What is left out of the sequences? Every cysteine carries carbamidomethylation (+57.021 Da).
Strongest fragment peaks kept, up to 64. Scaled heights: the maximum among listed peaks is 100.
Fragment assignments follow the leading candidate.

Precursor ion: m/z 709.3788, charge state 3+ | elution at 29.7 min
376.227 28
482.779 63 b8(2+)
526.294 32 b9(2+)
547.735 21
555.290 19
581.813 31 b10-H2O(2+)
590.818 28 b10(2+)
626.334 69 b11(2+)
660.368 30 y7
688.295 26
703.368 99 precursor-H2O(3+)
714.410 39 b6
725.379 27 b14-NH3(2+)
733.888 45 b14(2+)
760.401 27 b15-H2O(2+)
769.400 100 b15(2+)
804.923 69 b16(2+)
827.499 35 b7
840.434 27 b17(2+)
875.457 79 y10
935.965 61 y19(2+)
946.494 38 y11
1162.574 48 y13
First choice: LK[Methyl]SLEELHSEAGSAAAAATQK (prob. 0.80); else something else (prob. 0.20)
Precursor neutral mass: 2125.115 Da

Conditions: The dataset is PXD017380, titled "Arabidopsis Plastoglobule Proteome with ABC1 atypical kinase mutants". Derived from Arabidopsis thaliana. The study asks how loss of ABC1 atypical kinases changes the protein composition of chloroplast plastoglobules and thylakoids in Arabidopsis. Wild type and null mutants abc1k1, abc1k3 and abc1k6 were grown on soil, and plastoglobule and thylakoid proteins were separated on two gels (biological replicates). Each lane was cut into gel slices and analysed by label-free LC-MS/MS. Conditions of this sample: strain: Col-0; time: 2.5 weeks growth; medium: soil, 16 hour photoperiod. Cleaved with trypsin. MS instrument: Q Exactive.